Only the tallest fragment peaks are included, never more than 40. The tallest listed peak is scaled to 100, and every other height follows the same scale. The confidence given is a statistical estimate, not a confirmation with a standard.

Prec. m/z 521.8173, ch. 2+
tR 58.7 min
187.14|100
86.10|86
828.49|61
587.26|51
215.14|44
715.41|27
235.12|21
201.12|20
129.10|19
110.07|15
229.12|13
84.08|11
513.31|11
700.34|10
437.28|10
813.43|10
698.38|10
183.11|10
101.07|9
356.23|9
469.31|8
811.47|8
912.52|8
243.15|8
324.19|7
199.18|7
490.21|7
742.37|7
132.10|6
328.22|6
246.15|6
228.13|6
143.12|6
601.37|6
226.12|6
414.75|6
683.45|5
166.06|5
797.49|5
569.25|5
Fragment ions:
* 132.10 = y1 +L
* 246.15 = y2 +N
* 601.37 = y5 +KIN
* 715.41 = y6 +N
* 828.49 = y7 +I
* 414.75 = y7++
* 215.14 = b2 +TL
* 328.22 = b3 +I
* 683.45 = b6 +NKI
* 797.49 = b7 +N
* 228.13 = y2-H2O
* 229.12 = y2-NH3
* 698.38 = y6-NH3
* 811.47 = y7-NH3
* 187.14 = a2
* 513.31 = parent-NH3++
* 243.15 = int. NK
* 356.23 = int. INK
* 469.31 = int. LINK
* 84.08 = K-NH3 immonium
* 86.10 = L/I immonium
Sequence: TLINKINNL
Conf.: firm, 98%
Lower-ranked matches: -
Modifications: none
Matched intensity: 65%
Backbone bonds with an ion: 6 of 8
Protein match: Protein YAE1 homolog (YAE1, Q9NRH1)
Order not fixed by the main ion series: T1-L2, K5-I6

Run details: The biological material was derived from Homo sapiens. Sample details: run type: fraction series; strain: SK-N-MC expressing HLA-A*02:01; material: cells; health: Ewing sarcoma; treatment: interferon gamma; dose: 100 IU/mL; time: 24 h; extract: HLA class I peptides (bb7.2 immunoprecipitation); fraction: 1. The analysis was done without digesting the sample with a protease. Instrument used: Orbitrap Fusion. Fragmentation used: HCD.